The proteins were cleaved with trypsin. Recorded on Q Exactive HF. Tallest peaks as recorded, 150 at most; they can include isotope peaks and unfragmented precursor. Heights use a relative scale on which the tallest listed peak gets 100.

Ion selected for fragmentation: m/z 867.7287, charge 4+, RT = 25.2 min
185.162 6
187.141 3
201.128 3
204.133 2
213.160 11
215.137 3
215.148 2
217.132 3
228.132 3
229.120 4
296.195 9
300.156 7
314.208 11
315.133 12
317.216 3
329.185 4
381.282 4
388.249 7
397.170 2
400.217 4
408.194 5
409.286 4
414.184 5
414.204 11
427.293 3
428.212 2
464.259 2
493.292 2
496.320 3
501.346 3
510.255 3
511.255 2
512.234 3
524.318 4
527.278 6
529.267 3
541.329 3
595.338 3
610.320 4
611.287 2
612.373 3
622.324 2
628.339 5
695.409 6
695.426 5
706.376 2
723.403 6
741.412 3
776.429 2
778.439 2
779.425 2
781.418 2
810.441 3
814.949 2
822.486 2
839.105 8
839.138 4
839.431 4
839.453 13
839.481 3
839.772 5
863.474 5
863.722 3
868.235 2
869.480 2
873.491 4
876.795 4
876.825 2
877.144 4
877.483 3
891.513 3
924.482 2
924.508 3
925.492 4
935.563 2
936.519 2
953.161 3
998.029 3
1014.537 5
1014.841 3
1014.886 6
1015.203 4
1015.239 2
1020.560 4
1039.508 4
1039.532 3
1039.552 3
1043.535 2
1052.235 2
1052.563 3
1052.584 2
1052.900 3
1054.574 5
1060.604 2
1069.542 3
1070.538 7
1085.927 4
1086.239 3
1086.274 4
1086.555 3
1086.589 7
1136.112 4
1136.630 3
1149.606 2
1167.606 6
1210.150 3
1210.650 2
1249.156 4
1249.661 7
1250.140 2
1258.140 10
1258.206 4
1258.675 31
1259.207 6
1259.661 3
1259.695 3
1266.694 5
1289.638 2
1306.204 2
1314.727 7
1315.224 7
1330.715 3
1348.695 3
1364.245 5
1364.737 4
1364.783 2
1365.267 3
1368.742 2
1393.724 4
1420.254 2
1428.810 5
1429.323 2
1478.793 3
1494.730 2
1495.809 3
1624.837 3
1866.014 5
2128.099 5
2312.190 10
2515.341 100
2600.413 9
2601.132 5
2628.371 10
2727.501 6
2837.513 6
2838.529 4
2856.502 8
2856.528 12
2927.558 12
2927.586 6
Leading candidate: LVTLNAEVIPFYLEKLEQTVKDNDGHLALGK
Reliability: 0.99
Molecular formula: C158H255N39O48
Precursor mass error: +4.2 ppm
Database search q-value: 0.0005
Protein match: Glutathione S-transferase S1 (GstS1, P41043)
Residues: 164-194
Taxon: Drosophila melanogaster
Observed mass: 3466.886 Da
Fragment annotation:
185.162	a2
204.133	y2
213.160	b2
215.137	int(TL)
229.120	int(EV)
296.195	b3-18
300.156	int(AEV)
314.208	b3
315.133	int(NAE)
317.216	y3
329.185	int(TLN)
388.249	y4
400.217	int(TLNA)
408.194	int(PFY)
409.286	b4-18
427.293	b4
428.212	int(LNAE)
501.346	y5
524.318	b5-17
541.329	b5
595.338	b6-17
612.373	b6
695.426	y7
723.403	b7-18
741.412	b7
810.441	y8
822.486	b8-18
839.105	y22^3
839.453	y30^4
863.474	precursor-17^4
863.722	precursor-17^4 13C
876.795	y23^3
924.482	y9
924.508	y17-18^2
935.563	b9-18
998.029	y18^2
1014.537	y27^3
1039.508	y10
1052.235	y28^3
1052.563	y28^3 13C
1052.900	y28^3 13C2
1054.574	y19^2
1085.927	y29^3
1136.112	y20^2
1149.606	y11-18
1167.606	y11
1249.156	y22-18^2
1249.661	y12-17
1258.140	y22^2
1266.694	y12
1306.204	y23-17^2
1314.727	y23^2
1315.224	y23^2 13C
1364.245	y24^2
1364.737	y24^2 13C
1478.793	y14-17
1495.809	y14
1624.837	y15
1866.014	y17
2515.341	y22
2628.371	y23
2727.501	y24
2856.502	y25
2927.558	y26